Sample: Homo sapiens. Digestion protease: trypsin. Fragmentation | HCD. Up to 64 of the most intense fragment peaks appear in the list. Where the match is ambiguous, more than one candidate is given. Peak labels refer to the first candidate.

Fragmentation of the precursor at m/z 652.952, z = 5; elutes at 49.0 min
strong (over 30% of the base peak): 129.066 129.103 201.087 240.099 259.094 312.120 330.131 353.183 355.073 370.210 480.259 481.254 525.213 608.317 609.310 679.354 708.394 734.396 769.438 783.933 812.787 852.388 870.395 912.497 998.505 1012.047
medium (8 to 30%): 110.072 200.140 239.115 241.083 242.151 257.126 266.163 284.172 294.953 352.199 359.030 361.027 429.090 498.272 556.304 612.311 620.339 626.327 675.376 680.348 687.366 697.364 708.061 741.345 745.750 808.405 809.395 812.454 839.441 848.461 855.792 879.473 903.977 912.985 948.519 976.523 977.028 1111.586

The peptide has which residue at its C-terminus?
K (lysine).

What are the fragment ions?
110.072,immonium H
129.103,y1-H2O
200.140,internal AK
201.087,internal AE
239.115,b2-H2O
240.099,b2-NH3
241.083,internal EE-H2O
242.151,internal QL
257.126,b2
259.094,internal EE
266.163,y2-H2O
284.172,y2
312.120,internal AEE-H2O
330.131,internal AEE
352.199,b3-H2O
353.183,b3-NH3
370.210,b3
480.259,b4-H2O
498.272,b4
608.317,b5-H2O
609.310,b5-NH3
612.311,y5
620.339,y10^2+
626.327,b5
679.354,b6-H2O
680.348,b6-NH3
697.364,b6
708.061,y18^3+
708.394,y18^3+ isotope
734.396,y12^2+
741.345,y6
745.750,y19^3+
769.438,y20^3+
783.933,y13^2+
808.405,b7-H2O
809.395,b7-NH3
812.454,y21^3+
812.787,y21^3+ isotope
839.441,b15-NH3^2+
848.461,y14^2+
852.388,y7-H2O
870.395,y7
903.977,y15-NH3^2+
976.523,y16^2+
977.028,y16^2+ isotope
998.505,y8
1012.047,y17^2+
1111.586,y9

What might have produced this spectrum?
QQLQQAEEALVAKQEVIDKLKEEAEQHK
Certainty: secure, 99%
Lower-ranked matches: nothing close

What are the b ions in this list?
b2, b3, b4, b5 and b6.